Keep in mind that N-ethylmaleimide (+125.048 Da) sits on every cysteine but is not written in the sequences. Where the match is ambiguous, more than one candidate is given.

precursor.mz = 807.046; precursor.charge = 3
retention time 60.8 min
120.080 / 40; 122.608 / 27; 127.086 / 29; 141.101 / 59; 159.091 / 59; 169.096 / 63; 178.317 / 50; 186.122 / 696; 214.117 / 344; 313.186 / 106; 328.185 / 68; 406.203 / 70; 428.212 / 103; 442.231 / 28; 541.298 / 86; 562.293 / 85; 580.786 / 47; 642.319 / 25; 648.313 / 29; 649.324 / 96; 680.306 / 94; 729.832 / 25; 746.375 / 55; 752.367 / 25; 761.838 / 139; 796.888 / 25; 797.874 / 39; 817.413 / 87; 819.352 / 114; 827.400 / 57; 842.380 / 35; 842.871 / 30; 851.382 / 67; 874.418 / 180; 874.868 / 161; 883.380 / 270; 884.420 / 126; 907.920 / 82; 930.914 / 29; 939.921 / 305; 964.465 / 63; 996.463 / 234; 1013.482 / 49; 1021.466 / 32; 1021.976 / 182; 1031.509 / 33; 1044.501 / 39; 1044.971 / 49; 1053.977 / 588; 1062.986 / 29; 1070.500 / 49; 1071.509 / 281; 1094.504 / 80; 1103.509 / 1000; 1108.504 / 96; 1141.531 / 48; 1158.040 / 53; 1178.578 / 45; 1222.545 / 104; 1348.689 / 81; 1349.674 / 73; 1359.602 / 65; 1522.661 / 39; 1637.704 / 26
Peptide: NVVDLIQDYHNSM[+15.9949]GPASGVGSSR - near certain
Mods: oxidation on M13
Calculated monoisotopic mass: 2418.1234 Da
Matched intensity: 82%
Bonds covered: 15 of 22
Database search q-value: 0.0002
Precursor neutral mass: 2418.116 Da
Matched peaks:
* 141.10 = PA-CO internal
* 169.10 = PA internal
* 186.12 = a2
* 214.12 = b2
* 313.19 = b3
* 328.19 = VDL internal
* 406.20 = y4
* 428.21 = b4
* 541.30 = b5
* 562.29 = y6
* 649.32 = y7
* 680.31 = y14 2+
* 761.84 = y15 2+
* 817.41 = y9
* 819.35 = y16 2+
* 851.38 = y17-CH4SO 2+
* 874.87 = y17-NH3 2+
* 883.38 = y17 2+
* 907.92 = y18-CH4SO 2+
* 930.91 = y18-H2O 2+
* 939.92 = y18 2+
* 964.47 = y19-CH4SO 2+
* 996.46 = y19 2+
* 1021.47 = y11
* 1021.98 = y20-CH4SO 2+
* 1044.50 = y12-CH4SO
* 1044.97 = y20-H2O 2+
* 1053.98 = y20 2+
* 1070.50 = b21-H2O 2+
* 1071.51 = y21-CH4SO 2+
* 1094.50 = y21-H2O 2+
* 1103.51 = y21 2+
* 1108.50 = y12
* 1222.55 = y13
* 1359.60 = y14
* 1522.66 = y15
* 1637.70 = y16

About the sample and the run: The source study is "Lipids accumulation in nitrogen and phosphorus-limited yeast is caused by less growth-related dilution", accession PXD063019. Species listed for the study: Yarrowia lipolytica and Rhodotorula toruloides. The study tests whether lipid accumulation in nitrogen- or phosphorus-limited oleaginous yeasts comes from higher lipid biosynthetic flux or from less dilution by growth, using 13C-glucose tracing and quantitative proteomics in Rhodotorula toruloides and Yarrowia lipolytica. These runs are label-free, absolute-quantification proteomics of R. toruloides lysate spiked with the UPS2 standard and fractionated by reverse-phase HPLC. Experimental condition: strain: IFO0880; material: cells; method: label-free data-dependent acquisition, Orbitrap Fusion Lumos. Enzyme: trypsin. Fragmentation technique: HCD.